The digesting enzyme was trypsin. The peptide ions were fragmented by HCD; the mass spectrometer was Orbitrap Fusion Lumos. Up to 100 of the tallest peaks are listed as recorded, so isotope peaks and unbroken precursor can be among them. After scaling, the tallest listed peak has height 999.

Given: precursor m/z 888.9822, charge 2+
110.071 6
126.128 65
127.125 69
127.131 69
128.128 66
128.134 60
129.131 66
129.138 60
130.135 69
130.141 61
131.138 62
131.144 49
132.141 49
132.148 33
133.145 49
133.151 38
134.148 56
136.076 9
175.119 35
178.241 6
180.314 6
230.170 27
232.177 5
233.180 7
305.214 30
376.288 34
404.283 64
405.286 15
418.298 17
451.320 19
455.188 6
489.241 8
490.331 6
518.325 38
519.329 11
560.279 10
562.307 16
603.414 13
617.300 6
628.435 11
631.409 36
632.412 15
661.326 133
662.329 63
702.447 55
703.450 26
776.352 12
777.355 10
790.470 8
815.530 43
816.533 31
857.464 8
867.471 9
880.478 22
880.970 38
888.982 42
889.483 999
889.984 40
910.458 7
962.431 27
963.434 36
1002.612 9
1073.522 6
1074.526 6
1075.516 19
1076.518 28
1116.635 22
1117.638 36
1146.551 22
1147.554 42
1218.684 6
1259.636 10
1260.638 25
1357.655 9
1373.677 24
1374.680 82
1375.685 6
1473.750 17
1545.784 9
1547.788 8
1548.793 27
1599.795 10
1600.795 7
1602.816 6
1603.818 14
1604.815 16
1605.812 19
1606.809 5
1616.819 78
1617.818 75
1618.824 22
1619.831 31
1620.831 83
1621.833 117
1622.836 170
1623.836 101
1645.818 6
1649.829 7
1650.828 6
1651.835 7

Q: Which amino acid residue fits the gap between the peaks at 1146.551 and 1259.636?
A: The interval measures 113.085 and matches leucine or isoleucine (L/I), residue mass 113.084.

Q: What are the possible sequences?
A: [+304.2071]-VNLAIWDTAGQER (prob. 99%)

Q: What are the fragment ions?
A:
reporter ion	126.128
reporter ion	127.125
reporter ion	127.131
reporter ion	128.128
reporter ion	128.134
reporter ion	129.131
reporter ion	129.138
reporter ion	130.135
reporter ion	130.141
reporter ion	131.138
reporter ion	131.144
reporter ion	132.141
reporter ion	132.148
reporter ion	133.145
reporter ion	133.151
reporter ion	134.148
y1	175.119
intact tag	305.214
a1	376.288
b1	404.283
b1 iso1	405.286
y4	489.241
a2	490.331
b2	518.325
b2 iso1	519.329
y5	560.279
a3	603.414
b3	631.409
b3 iso1	632.412
y6	661.326
y6 iso1	662.329
b4	702.447
b4 iso1	703.450
y7	776.352
y7 iso1	777.355
b5	815.530
b5 iso1	816.533
precursor^2+	888.982
y8	962.431
y9	1075.516
b7	1116.635
y10	1146.551
y11	1259.636
y12	1373.677